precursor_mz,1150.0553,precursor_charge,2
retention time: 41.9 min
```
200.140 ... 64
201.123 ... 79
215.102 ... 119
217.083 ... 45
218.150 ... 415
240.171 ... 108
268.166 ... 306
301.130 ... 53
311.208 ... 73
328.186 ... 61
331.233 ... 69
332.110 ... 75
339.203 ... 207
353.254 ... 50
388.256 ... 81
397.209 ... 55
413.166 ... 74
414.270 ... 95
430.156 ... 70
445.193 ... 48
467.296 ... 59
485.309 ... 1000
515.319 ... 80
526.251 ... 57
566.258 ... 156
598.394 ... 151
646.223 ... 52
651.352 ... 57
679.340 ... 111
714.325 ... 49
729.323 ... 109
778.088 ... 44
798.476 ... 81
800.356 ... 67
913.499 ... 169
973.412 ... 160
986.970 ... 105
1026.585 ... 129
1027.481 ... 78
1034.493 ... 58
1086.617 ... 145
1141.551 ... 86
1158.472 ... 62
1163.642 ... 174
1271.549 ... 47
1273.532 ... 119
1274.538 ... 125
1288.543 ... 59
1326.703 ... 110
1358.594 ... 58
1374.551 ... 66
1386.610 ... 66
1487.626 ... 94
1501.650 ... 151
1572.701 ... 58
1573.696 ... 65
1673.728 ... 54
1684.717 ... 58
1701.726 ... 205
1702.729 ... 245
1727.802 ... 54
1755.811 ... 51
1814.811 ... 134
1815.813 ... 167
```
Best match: VDISEDENAYHLDAELPGIAK
Chance of being right: 99%
Alternative assignments: none in contention
Mods: none
Elemental formula: C100H155N25O37
Calculated monoisotopic mass: 2298.1016 Da
Intensity explained: 71%
Taxon: Chlorobaculum tepidum
Observed mass: 2298.096 Da
Order not fixed by the main ion series: V1-D2, S4-A9, A14-E15, A20-K21
Ions assigned: {"200.140": "y2-H2O", "201.123": "y2-NH3", "215.102": "b2", "217.083": "int(SE)", "218.150": "y2", "268.166": "int(LPG)", "301.130": "int(YH)", "328.186": "b3", "331.233": "y3", "332.110": "int(SED)", "339.203": "int(PGIA)", "388.256": "y4", "397.209": "b4-H2O", "430.156": "int(DENA)", "445.193": "int(DISE)", "485.309": "y5", "526.251": "b5-H2O", "598.394": "y6", "798.476": "y8", "913.499": "y9", "973.412": "b9", "1026.585": "y10", "1034.493": "y19-NH3 2+", "1141.551": "prec-NH3 2+", "1163.642": "y11", "1273.532": "b11", "1274.538": "b11 13C", "1326.703": "y12", "1386.610": "b12", "1501.650": "b13", "1673.728": "a15", "1684.717": "b15-NH3", "1701.726": "b15", "1702.729": "b15 13C", "1814.811": "b16", "1815.813": "b16 13C"}

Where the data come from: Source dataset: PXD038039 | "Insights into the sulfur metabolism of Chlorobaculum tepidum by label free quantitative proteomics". Taxon: Chlorobaculum tepidum TLS. Recorded for this sample: material: extracellular sulfur globules; time: 40 hours post incubation. Proteolysis: trypsin. How were the ions fragmented? By HCD.